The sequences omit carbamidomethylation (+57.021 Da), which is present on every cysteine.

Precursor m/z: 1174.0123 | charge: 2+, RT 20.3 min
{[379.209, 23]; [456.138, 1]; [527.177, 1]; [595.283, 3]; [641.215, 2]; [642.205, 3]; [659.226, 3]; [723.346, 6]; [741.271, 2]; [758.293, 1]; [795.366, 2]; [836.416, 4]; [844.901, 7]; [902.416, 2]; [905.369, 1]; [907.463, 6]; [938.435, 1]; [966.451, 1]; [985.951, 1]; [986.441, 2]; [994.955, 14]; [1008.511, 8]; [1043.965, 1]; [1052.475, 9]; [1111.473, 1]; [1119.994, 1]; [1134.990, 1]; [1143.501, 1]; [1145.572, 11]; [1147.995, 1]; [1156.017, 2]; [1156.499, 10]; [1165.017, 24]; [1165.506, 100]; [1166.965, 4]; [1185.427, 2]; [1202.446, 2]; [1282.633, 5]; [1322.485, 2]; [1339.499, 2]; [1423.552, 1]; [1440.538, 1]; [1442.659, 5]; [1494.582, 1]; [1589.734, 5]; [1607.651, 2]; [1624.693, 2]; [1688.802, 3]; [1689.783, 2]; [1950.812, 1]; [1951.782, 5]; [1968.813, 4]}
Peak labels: 379.209 [y3]; 595.283 [y5]; 723.346 [y6]; 836.416 [y7]; 907.463 [y8]; 1008.511 [y9]; 1145.572 [y10]; 1282.633 [y11]; 1442.659 [y12]; 1589.734 [y13]; 795.366 [y13++]; 1688.802 [y14]; 844.901 [y14++]; 902.416 [y15++]; 966.451 [y17++]; 994.955 [y18++]; 1052.475 [y19++]; 659.226 [b7]; 758.293 [b8]; 905.369 [b9]; 1202.446 [b11]; 1339.499 [b12]; 1440.538 [b13]; 1624.693 [b15]; 1968.813 [b18]; 985.951 [y18-H2O++]; 986.441 [y18-NH3++]; 1043.965 [y19-NH3++]; 456.138 [b5-NH3]; 527.177 [b6-NH3]; 641.215 [b7-H2O]; 642.205 [b7-NH3]; 741.271 [b8-NH3]; 1185.427 [b11-NH3]; 1322.485 [b12-NH3]; 1423.552 [b13-NH3]; 1494.582 [b14-NH3]; 1607.651 [b15-NH3]; 1950.812 [b18-H2O]; 1951.782 [b18-NH3]; 1165.017 [prec-H2O++]; 1165.506 [prec-NH3++]
Candidates:
1. QDDGGADVFCHHTAIQTDGFR, firm, 99%
Elemental formula: C98H143N31O35S; Precursor mass error: +0.7 ppm; Bonds covered: 15 of 20; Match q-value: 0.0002

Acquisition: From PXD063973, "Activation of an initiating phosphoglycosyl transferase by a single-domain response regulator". The sample under study is from Myxococcus xanthus DK 1622. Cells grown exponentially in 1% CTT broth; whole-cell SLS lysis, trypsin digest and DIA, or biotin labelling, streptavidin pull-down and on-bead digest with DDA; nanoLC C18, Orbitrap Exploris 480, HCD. Enzyme: trypsin. Instrument = Orbitrap Exploris 480; fragmentation = HCD.